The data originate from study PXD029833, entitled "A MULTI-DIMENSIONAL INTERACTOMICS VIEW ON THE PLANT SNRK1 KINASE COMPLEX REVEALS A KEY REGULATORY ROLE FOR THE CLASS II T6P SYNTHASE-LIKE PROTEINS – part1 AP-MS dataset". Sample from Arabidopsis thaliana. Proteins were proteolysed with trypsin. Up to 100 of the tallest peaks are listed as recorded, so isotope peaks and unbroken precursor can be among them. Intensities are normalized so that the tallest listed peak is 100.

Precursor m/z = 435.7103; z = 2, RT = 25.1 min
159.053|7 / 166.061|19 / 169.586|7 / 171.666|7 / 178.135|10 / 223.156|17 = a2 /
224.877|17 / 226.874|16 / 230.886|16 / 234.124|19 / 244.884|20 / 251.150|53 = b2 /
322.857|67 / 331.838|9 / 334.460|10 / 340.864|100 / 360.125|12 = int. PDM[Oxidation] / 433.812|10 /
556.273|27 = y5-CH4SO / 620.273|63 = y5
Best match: LHPDM[Oxidation]NK [tentative, 60%]